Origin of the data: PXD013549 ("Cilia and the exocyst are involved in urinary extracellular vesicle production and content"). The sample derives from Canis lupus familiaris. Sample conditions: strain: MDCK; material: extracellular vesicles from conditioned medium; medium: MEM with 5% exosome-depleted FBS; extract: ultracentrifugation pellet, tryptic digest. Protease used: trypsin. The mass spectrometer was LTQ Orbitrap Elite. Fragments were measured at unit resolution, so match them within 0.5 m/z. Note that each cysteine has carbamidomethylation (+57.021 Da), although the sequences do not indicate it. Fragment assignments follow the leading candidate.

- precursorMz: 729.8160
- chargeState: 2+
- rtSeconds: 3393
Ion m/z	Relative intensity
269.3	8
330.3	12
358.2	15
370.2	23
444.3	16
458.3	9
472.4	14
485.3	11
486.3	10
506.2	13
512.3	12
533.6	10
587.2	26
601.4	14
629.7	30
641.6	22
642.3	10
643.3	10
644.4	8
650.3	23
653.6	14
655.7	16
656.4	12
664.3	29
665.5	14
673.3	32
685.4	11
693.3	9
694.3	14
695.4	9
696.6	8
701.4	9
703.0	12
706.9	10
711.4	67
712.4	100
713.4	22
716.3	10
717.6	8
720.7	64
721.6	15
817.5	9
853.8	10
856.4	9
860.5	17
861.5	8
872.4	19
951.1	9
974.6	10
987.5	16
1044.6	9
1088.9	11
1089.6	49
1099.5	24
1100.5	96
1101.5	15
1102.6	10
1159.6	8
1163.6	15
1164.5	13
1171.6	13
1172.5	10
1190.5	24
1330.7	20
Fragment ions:
ion	m/z
y2+ +HL	269.3
y3+ +T	370.2
y4+ +D	485.3
y7+ +EEE	872.4
y8+ +D	987.5
y9+ +L	1100.5
y11+ +DD	1330.7
b4+	472.4
b6+ +DE	716.3
b8+ +EE	974.6
b9+ +D	1089.6
b10+ +T	1190.5
a4+	444.3
prec-H2O++	720.7
y9+ iso1	1101.5
Rank 1: KDDLDEEEDTHL
Confidence: 99%
Formula: C59H91N15O28
Mass error: +1.1 ppm
Intensity explained: 33%
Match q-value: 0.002
Neutral mass: 1457.617 Da
Termini: one end was not made by the enzyme
Residues whose order the peaks leave open: H11-L12